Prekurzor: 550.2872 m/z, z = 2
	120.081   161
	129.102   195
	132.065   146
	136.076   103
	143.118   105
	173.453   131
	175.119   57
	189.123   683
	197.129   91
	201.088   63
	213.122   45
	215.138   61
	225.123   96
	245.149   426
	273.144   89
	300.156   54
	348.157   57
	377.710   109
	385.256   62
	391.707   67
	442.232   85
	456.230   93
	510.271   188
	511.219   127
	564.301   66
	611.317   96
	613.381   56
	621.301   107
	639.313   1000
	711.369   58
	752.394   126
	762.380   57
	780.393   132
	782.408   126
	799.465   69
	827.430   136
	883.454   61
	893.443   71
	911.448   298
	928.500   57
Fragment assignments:
y2 189.123
b2 215.138
b4 564.301
b5 711.369
b6 782.408
b6(2+) 391.707
b7 911.448
b7(2+) 456.230
y3-H2O 300.156
b2-H2O 197.129
b7-H2O 893.443
a7 883.454
FAE internal 348.157
YFAE internal 511.219
Imm-F 120.081
Imm-Y 136.076
Peptide candidates: {"TIK[Carboxymethyl]YFAELG": "uncertain"}

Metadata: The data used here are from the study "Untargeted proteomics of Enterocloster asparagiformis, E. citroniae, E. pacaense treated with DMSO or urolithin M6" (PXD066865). Experimental condition: material: cell lysate; treatment: vehicle (DMSO); time: 4 h. Protease for the digest: trypsin. Acquisition instrument: Orbitrap Fusion.